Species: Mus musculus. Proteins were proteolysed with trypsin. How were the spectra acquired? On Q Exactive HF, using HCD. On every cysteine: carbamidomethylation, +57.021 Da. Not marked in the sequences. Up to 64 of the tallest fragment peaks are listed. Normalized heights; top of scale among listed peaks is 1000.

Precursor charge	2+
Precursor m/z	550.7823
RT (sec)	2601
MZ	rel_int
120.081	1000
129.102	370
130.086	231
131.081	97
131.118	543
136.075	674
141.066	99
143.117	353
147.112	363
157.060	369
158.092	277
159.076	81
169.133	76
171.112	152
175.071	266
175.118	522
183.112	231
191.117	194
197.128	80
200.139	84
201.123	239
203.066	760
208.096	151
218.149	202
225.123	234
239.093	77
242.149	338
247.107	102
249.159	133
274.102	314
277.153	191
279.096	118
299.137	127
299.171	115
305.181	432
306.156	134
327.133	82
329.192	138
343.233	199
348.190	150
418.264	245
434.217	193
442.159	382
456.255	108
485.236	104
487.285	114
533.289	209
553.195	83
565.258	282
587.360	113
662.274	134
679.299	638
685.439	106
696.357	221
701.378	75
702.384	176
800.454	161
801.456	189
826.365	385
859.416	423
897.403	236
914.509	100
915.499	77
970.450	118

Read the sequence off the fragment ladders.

The neutral mass is 1099.550 Da for the 2+ precursor at m/z 550.7823.

The y ions, taken from the C-terminus, build up from water plus a proton (19.018):
y1 147.112: +128.094 = K
y2 218.149: +71.037 = A
y3 305.181: +87.032 = S
y4 418.264: +113.083 = L/I
y5 533.289: +115.025 = D
y6 696.357: +163.068 = Y
y7 859.416: +163.059 = Y
MH+ exceeds the last y ion by 241.14, corresponding to possibly L/I + Q

Result: <gap 241.14>YYDLSAK, incomplete where a mass is shown. Each L may be isoleucine.

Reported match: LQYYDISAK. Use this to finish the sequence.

241.14: LQ, 241.143 by calculation
Whole peptide: calculated 1099.555 Da, measured 1099.550.

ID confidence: 99%
Annotation: 136.075 Y immonium, 305.181 y(3), 859.416 y(7), 442.159 int(YYD), 129.102 y(1)-H2O, 147.112 y(1), 242.149 b(2), 418.264 y(4), 201.123 y(2)-NH3, 225.123 b(2)-NH3, 130.086 y(1)-NH3, 696.357 y(6), 533.289 y(5), 218.149 y(2), 970.450 y(8)-NH3, 485.236 y(8)-H2O++, 200.139 y(2)-H2O